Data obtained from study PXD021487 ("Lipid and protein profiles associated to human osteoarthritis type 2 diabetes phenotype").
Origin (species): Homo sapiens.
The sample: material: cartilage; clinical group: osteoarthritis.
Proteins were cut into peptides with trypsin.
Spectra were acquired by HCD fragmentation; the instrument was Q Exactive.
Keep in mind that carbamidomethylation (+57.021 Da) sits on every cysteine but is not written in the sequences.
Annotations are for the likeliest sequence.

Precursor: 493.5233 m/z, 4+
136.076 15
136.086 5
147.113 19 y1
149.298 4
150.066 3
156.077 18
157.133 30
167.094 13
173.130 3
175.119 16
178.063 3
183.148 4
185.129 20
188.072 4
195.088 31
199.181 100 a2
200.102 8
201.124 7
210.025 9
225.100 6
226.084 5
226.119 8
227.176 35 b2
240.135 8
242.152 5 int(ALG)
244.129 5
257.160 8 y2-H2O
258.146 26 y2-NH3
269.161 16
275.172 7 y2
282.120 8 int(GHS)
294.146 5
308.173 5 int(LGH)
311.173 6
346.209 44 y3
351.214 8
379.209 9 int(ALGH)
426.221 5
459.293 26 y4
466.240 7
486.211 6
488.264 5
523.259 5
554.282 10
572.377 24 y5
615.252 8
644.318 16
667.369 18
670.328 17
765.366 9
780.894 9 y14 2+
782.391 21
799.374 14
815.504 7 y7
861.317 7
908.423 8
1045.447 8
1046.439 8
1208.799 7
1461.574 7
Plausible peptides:
1. IIALGHSGFEMDKLIAQK: highly likely, 90%
Chemical formula: C89H147N23O25S; Calculated mass: 1970.0659 Da; Backbone bonds with an ion: 8 of 17; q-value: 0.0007; From protein: 5'-nucleotidase (NT5E, P21589); Location: 215-232; Organism: Homo sapiens; Order taken from the database: A3-L4, G5-M11, D12-K13